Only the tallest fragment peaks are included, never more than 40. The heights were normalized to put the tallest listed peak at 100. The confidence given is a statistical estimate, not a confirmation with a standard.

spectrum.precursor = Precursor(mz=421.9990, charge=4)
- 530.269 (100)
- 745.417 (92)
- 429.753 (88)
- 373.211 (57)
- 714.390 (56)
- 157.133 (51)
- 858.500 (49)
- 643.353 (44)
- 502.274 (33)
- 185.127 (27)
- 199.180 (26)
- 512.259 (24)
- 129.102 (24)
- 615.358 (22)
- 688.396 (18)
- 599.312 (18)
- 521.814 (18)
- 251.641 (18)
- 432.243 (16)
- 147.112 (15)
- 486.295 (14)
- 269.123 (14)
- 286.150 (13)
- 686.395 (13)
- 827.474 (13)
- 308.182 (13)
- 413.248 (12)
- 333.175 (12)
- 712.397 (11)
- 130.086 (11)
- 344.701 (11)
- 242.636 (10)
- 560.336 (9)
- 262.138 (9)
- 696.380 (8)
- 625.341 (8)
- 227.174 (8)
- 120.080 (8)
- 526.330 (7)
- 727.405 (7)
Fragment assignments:
immonium F 120.080
y1-H2O 129.102
y1-NH3 130.086
y1 147.112
int LA-CO 157.133
int LA 185.127
int IL-CO 199.180
int IL 227.174
y2 262.138
b2-NH3 269.123
b2 286.150
y3 333.175
y7++ 344.701
y8++ 373.211
y9++ 429.753
y4 432.243
y10++ 486.295
a4 502.274
b4-H2O 512.259
y11++ 521.814
b4 530.269
y5 560.336
a5 615.358
b5-H2O 625.341
b5 643.353
a6 686.395
y7 688.396
b6-H2O 696.380
b6 714.390
y8-H2O 727.405
y8 745.417
b7 827.474
y9 858.500
Putative IDs:
- ERPFLAILGGAKVADK	0.99
Modifications: none
Monoisotopic mass: 1683.9672 Da
Share of listed intensity explained: 91%
Species: Homo sapiens
Observed mass: 1683.967 Da
Residues the ladder does not order: E1-R2, P3-F4, G10-A11

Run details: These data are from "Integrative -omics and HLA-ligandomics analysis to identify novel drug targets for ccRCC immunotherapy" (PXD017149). Biological source: Homo sapiens. HLA ligandomics of clear cell renal cell carcinoma tumors, paired non-tumor kidney tissue and benign tissues was used to find tumor-exclusive HLA-presented peptides. These were intersected with ccRCC-enriched pathway genes from transcriptomics to propose immunotherapy targets. Sample conditions: material: tumor tissue; clinical group: clear cell renal cell carcinoma; extract: HLA class II peptides (Tü39 and L243 immunoprecipitation). The peptides went into the measurement without being digested by a protease. Mass spectrometer LTQ Orbitrap, fragmentation HCD.